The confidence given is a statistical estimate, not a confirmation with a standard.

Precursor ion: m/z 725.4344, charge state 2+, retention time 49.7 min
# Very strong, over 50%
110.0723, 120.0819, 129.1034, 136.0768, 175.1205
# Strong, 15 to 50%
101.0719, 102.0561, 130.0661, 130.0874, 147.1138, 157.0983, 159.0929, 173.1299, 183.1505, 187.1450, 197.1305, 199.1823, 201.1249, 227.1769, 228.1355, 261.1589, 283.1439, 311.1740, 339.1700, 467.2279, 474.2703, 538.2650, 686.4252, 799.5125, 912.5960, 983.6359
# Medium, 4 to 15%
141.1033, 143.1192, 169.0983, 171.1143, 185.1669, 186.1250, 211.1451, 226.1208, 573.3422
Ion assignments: y(1) +R = 175.1205, y(4) +GLE = 474.2703, y(5) +V = 573.3422, y(6) +L = 686.4252, y(7) +I = 799.5125, y(8) +L = 912.5960, y(9) +A = 983.6359, b(4) = 339.1700, b(5) +Q = 467.2279, b(6) +A = 538.2650, a(4) = 311.1740, AGV internal = 228.1355, immonium Q = 101.0719, immonium E = 102.0561
Leading candidate: (pyro)-QAGVQALILVGLER
Est. probability: 0.99
Not ruled out: -
Elemental formula: C65H112N18O19 | Theoretical neutral mass: 1448.8351 Da | Precursor error: +13.2 ppm | Bonds covered: 8 of 13 | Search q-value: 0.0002 | Neutral mass: 1448.854 Da

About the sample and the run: Species listed for the study: Rattus norvegicus and Cavia porcellus. Recorded for this sample: run type: fraction series; material: cochlea (whole tissue); health: healthy; extract: SDS-PAGE in-gel trypsin digest; fraction: gel slice 2. Cleaved with trypsin. Spectra were acquired by HCD fragmentation; the instrument was Q Exactive.